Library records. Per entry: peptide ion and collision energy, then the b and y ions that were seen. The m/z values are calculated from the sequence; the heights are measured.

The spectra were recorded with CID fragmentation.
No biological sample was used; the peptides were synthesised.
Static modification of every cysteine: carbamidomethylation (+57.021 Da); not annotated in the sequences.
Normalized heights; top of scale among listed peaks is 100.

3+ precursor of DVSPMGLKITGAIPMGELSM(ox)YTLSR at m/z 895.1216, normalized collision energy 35
262.151 2 y2
375.235 7 y3
399.187 2 b4
414.718 1 b8 2+
437.210 4 y7 2+
471.260 3 b9 2+
476.283 5 y4
493.752 2 y8 2+
521.784 2 b10 2+
530.228 2 b5
550.294 3 b11 2+
558.274 1 y9 2+
585.813 8 b12 2+
586.784 5 y10 2+
587.249 4 b6
639.346 12 y5
642.355 17 b13 2+
652.305 4 y11 2+
690.881 4 b14 2+
700.831 100 y12 2+
756.402 7 b15 2+
757.373 10 y13 2+
784.912 6 b16 2+
786.381 17 y6
792.892 8 y14 2+
821.402 8 y15 2+
828.428 10 b8
849.434 15 b17 2+
871.926 9 y16 2+
873.413 48 y7
905.976 2 b18 2+
928.468 3 y17 2+
941.512 7 b9
949.492 8 b19 2+
986.498 12 y8
992.516 8 y18 2+
1023.009 5 b20 2+
1042.560 7 b10
1049.058 5 y19 2+
1077.568 13 y20 2+
1099.582 3 b11
1104.541 11 b21 2+
1115.540 10 y9
1143.089 5 y21 2+
1155.065 8 b22 2+
1170.619 10 b12
1172.562 13 y10
1191.615 9 y22 2+
1211.607 24 b23 2+
1235.131 3 y23 2+
1255.123 7 b24 2+
1283.703 34 b13
1284.665 26 y24 2+
1303.602 4 y11
1400.655 21 y12
1511.796 1 b15

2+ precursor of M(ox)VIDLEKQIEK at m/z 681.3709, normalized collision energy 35
247.111 22 b2
276.155 19 y2
360.195 59 b3
387.721 16 y6 2+
389.239 28 y3
423.225 6 b7 2+
444.263 6 y7 2+
475.222 31 b4
487.255 9 b8 2+
501.777 31 y8 2+
517.298 38 y4
543.797 16 b9 2+
558.319 59 y9 2+
588.306 38 b5
607.853 25 y10 2+
645.393 100 y5
717.349 12 b6
774.436 38 y6
887.520 38 y7
973.502 22 b8
1002.547 91 y8
1086.586 16 b9
1115.631 50 y9
1215.629 25 b10

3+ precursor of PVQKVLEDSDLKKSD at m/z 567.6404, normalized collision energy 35
175.090 3 y3 2+
197.128 15 b2
221.077 8 y2
227.145 4 b4 2+
239.137 8 y4 2+
276.679 7 b5 2+
295.679 30 y5 2+
325.187 17 b3
333.221 5 b6 2+
349.172 17 y3
353.193 9 y6 2+
396.709 53 y7 2+
397.742 28 b7 2+
453.282 16 b4
454.222 37 y8 2+
455.256 22 b8 2+
477.267 28 y4
498.772 2 b9 2+
518.743 26 y9 2+
552.350 28 b5
556.285 42 b10 2+
575.285 10 y10 2+
590.351 26 y5
612.827 3 b11 2+
624.820 20 y11 2+
665.434 12 b6
676.875 9 b12 2+
688.867 44 y12 2+
705.378 14 y6
740.922 24 b13 2+
752.896 100 y13 2+
784.438 6 b14 2+
792.410 20 y7
794.477 20 b7
802.430 50 y14 2+
907.437 13 y8
909.504 28 b8
996.536 1 b9
1036.479 6 y9
1111.563 8 b10
1149.563 5 y10
1224.647 4 b11
1248.632 3 y11

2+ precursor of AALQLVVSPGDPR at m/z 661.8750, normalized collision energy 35
256.166 2 b3
272.172 38 y2
384.224 4 b4
387.199 2 y3
444.220 2 y4
497.308 16 b5
534.296 5 y10 2+
541.273 83 y5
590.838 7 y11 2+
596.377 50 b6
626.356 3 y12 2+
628.305 100 y6
695.445 72 b7
727.373 68 y7
782.477 51 b8
826.442 34 y8
936.551 5 b10
939.526 13 y9
1051.578 38 b11
1067.584 1 y10

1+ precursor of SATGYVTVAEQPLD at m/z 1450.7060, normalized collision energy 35
472.240 2 y4
579.277 7 b6
672.320 7 y6
680.325 4 b7
771.388 4 y7
779.393 22 b8
850.430 13 b9
872.436 8 y8
971.504 3 y9
979.473 25 b10
1107.532 100 b11
1191.589 2 y11
1204.584 5 b12
1292.637 3 y12
1317.668 21 b13

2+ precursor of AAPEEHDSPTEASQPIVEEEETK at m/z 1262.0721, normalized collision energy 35
506.246 4 y4
635.278 14 b6
661.778 1 b13 2+
725.808 2 b14 2+
750.305 17 b7
764.331 21 y6
774.334 2 b15 2+
837.337 19 b8
863.399 17 y7
887.423 4 y16 2+
934.390 1 b9
944.932 20 b18 2+
976.483 4 y8
1013.466 11 y18 2+
1035.438 3 b10
1073.536 99 y9
1077.987 12 y19 2+
1142.509 2 y20 2+
1164.480 22 b11
1189.019 2 b22 2+
1191.035 100 y21 2+
1201.595 7 y10
1226.554 5 y22 2+
1235.517 22 b12
1288.627 21 y11
1322.550 8 b13
1359.664 28 y12
1450.608 60 b14
1488.706 5 y13
1547.661 2 b15
1589.754 3 y14
1660.745 16 b16
1686.807 39 y15
1759.813 21 b17
1773.839 36 y16
1888.856 22 b18

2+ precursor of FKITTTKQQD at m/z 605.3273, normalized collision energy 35
262.103 3 y2
276.171 48 b2
389.255 47 b3
390.162 9 y3
467.746 5 y8 2+
474.779 4 b8 2+
490.302 17 b4
518.257 15 y4
531.793 15 y9 2+
538.809 38 b9 2+
591.350 16 b5
619.305 20 y5
692.398 11 b6
720.352 27 y6
820.493 14 b7
821.400 100 y7
934.484 97 y8
948.551 17 b8

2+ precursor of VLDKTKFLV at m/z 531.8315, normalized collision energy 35
213.160 28 b2
231.170 13 y2
279.168 3 b5 2+
328.187 11 b3
368.242 6 y6 2+
378.239 4 y3
416.750 7 b7 2+
425.755 50 y7 2+
456.282 9 b4
473.292 100 b8 2+
482.297 86 y8 2+
506.334 8 y4
557.329 8 b5
607.381 30 y5
685.424 17 b6
735.476 23 y6
832.493 34 b7
850.503 77 y7
945.577 17 b8
963.587 8 y8

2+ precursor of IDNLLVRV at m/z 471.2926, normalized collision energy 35
229.118 21 b2
274.187 45 y2
343.161 22 b3
357.237 6 y6 2+
373.256 67 y3
412.753 69 b7 2+
414.751 2 y7 2+
456.245 47 b4
486.340 100 y4
569.329 30 b5
599.424 16 y5
668.398 16 b6
713.467 50 y6
824.499 10 b7
828.494 12 y7

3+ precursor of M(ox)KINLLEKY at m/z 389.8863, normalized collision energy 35
182.081 12 y1
252.136 2 b4 2+
276.138 22 b2
308.678 16 b5 2+
310.176 6 y2
333.197 8 y5 2+
365.220 26 b6 2+
429.741 7 b7 2+
439.219 100 y3
446.761 2 y7 2+
493.789 4 b8 2+
503.265 18 b4
510.808 6 y8 2+
552.303 55 y4
616.349 42 b5
665.387 3 y5
858.475 1 b7

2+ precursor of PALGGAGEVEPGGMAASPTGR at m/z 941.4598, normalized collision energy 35
282.181 1 b3
430.241 8 y4
467.261 5 b6
517.273 10 y5
588.310 4 y6
653.325 11 b8
659.347 6 y7
752.394 15 b9
790.388 3 y8
800.873 2 y18 2+
847.409 4 y9
857.415 6 y19 2+
881.436 45 b10
892.933 2 y20 2+
904.431 3 y10
1001.483 100 y11
1035.510 1 b12
1092.532 1 b13
1130.526 39 y12
1223.573 4 b14
1229.594 25 y13
1294.610 3 b15
1358.637 6 y14
1365.647 8 b16
1415.658 19 y15
1452.679 8 b17
1486.695 4 y16
1543.717 5 y17
1600.738 6 y18

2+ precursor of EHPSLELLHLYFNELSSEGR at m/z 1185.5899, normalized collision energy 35
448.215 2 y4
535.247 5 y5
648.331 7 y6
693.320 3 b6
777.374 4 y7
806.404 6 b7
891.417 11 y8
903.955 7 y15 2+
919.488 16 b8
960.497 1 y16 2+
961.986 3 b16 2+
1004.013 4 y17 2+
1005.502 1 b17 2+
1038.485 28 y9
1052.539 100 y18 2+
1056.547 10 b9
1121.069 20 y19 2+
1169.631 14 b10
1201.548 40 y10
1314.632 34 y11
1332.695 7 b11
1451.691 50 y12
1479.763 2 b12
1564.775 16 y13
1593.806 1 b13
1677.859 10 y14
1722.849 2 b14
1806.902 5 y15
1835.933 2 b15
1919.986 1 y16